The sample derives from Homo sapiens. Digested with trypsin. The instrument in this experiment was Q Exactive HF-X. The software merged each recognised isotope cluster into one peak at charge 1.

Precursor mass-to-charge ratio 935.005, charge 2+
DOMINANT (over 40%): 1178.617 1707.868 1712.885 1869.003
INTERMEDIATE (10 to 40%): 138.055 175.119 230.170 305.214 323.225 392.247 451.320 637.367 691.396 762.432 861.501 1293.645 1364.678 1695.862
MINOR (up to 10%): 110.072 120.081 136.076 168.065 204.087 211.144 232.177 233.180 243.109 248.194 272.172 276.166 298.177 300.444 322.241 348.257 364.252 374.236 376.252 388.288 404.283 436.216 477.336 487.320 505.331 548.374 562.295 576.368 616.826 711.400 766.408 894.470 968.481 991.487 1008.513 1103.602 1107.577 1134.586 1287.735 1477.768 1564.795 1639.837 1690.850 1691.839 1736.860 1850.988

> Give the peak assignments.
175.119 y1 | 276.166 y2 | 637.367 y5 | 766.408 y6 | 894.470 y7 | 1008.513 y8 | 1107.577 y9 | 1178.617 y10 | 1293.645 y11 | 1364.678 y12 | 1477.768 y13 | 392.247 b1 | 505.331 b2 | 576.368 b3 | 691.396 b4 | 762.432 b5 | 861.501 b6 | 1103.602 b8 | 991.487 y8-NH3 | 487.320 b2-H2O | 364.252 a1 | 477.336 a2 | 548.374 a3 | 1869.003 parent | 120.081 immonium F | 305.214 whole tag

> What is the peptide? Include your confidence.
[TMTpro]-SLADAVNQEFLTTR
ID confidence: firm, 99%

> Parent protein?
Desmin (DES, P17661), residues 92 to 105.

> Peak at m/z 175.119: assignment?
You are looking at y1 at m/z 175.119, which corresponds to the last residue (R), charge 1+.

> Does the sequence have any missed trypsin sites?
None present.